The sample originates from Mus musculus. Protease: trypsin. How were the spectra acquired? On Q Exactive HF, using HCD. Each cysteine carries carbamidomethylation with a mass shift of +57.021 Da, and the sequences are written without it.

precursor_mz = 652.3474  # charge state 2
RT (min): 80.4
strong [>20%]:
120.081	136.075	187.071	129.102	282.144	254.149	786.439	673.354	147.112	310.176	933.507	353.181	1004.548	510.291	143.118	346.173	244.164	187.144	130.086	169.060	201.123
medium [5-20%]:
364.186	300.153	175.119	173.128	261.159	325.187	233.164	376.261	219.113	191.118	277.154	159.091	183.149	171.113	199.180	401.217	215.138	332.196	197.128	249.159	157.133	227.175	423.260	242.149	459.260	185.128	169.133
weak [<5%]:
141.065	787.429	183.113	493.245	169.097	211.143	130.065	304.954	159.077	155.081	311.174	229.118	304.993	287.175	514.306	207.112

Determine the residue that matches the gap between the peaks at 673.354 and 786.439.
A residue mass of 113.084, that of leucine or isoleucine (L/I), matches the observed gap of 113.085.

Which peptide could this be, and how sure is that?
EGIAFLYSLYK 99%

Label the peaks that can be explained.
{"120.081": "Imm-F", "129.102": "y1-H2O", "130.086": "y1-NH3", "136.075": "Imm-Y", "143.118": "internal GI-CO", "147.112": "y1", "157.133": "internal IA-CO", "159.077": "a2", "169.060": "b2-H2O", "171.113": "internal GI", "173.128": "internal SL-CO", "183.113": "internal SL-H2O", "185.128": "internal IA", "187.071": "b2", "191.118": "internal AF-CO", "201.123": "internal SL", "219.113": "internal AF", "233.164": "internal FL-CO", "242.149": "internal GIA", "249.159": "internal LY-CO", "261.159": "internal FL", "277.154": "internal LY", "282.144": "b3-H2O", "300.153": "b3", "310.176": "y2", "332.196": "internal IAF", "346.173": "internal LYS-H2O", "353.181": "b4-H2O", "364.186": "internal LYS", "423.260": "y3", "510.291": "y4", "673.354": "y5", "786.439": "y6", "933.507": "y7", "1004.548": "y8"}